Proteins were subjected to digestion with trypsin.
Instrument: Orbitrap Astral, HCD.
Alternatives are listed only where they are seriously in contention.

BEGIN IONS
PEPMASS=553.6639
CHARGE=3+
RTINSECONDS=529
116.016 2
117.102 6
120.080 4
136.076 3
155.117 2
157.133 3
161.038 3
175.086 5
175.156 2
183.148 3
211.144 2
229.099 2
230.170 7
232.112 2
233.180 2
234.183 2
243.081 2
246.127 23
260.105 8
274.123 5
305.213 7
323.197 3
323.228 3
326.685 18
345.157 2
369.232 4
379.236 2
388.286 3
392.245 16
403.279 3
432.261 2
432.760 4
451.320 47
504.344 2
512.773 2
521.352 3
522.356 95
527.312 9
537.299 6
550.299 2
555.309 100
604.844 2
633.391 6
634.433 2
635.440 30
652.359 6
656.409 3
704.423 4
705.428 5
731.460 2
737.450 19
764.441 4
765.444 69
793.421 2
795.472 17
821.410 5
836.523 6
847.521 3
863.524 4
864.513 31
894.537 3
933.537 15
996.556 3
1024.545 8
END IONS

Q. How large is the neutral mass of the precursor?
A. 1657.970 Da, obtained as 3 × (m/z − 1.00728).

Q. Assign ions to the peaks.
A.
451.320,y1 +K(tmtpro)
522.356,y2 +A
635.440,y3 +I
795.472,y4 +C(cam)
894.537,y5 +V
392.245,b1 +(tmtpro)-S
555.309,b2 +Y
652.359,b3 +P
765.444,b4 +L
864.513,b5 +V
1024.545,b6 +C(cam)
504.344,y2-18
537.299,b2-18
527.312,a2
737.450,a4
836.523,a5
183.148,PL-28 internal
211.144,PL internal
232.112,VC(cam)-28 internal
246.127,C(cam)I-28 internal
260.105,VC(cam) internal
274.123,C(cam)I internal
345.157,C(cam)IA internal
136.076,imm Y
305.213,tag ion

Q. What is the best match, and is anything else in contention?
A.
#1 (tmtpro)-SYPLVC(cam)IAK(tmtpro)	near certain

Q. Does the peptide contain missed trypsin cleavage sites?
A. None were missed.